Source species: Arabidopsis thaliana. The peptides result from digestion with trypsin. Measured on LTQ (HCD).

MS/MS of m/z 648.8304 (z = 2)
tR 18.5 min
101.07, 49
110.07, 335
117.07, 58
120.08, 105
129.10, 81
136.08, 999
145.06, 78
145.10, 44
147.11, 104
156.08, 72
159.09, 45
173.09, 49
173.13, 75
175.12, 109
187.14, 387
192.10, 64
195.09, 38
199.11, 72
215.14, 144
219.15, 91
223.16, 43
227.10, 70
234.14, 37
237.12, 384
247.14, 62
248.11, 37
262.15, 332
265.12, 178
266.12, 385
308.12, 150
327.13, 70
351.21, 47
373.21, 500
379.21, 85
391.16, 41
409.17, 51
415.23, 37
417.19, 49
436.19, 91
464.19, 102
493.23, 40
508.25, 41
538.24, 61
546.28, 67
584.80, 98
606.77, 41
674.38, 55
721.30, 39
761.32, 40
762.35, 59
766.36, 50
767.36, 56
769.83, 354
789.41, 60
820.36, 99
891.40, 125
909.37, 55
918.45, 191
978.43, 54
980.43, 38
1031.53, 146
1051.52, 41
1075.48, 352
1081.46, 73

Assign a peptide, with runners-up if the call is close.
AGHIEDVVVDSR (0.99)

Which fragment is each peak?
{"266.12": "b3", "110.07": "H immonium", "262.15": "y2", "918.45": "y8", "1031.53": "y9", "175.12": "y1", "584.80": "y10^2", "379.21": "b4", "789.41": "y7", "674.38": "y6", "101.07": "a2", "351.21": "a4", "508.25": "b5", "248.11": "b3-H2O"}

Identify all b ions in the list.
b3, b4 and b5.